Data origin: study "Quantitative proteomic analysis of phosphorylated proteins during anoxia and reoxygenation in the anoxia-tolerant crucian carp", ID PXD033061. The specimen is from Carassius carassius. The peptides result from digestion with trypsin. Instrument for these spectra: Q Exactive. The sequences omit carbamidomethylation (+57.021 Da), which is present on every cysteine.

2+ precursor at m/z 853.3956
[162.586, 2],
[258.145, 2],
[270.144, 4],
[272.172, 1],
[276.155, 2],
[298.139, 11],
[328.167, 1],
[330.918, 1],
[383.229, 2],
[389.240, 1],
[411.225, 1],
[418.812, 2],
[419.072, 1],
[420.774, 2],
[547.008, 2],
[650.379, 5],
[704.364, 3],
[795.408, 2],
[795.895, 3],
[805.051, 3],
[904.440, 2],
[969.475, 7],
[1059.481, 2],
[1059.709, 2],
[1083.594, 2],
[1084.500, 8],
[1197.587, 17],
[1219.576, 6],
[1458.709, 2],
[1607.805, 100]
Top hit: DS(ph)LILDHQWELEK
Confidence: 0.99
Modified residues: phosphorylation on S2 | Formula: C73H113N18O27P | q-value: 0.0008 | Peptide ends: one end was not made by the enzyme
Identified fragments:
* 258.145 = y2-H2O
* 276.155 = y2
* 298.139 = b3-H3PO4
* 389.240 = y3
* 411.225 = b4-H3PO4
* 704.364 = y5
* 795.895 = y12++
* 904.440 = b8-H3PO4
* 969.475 = y7
* 1084.500 = y8
* 1197.587 = y9
* 1219.576 = b10-H3PO4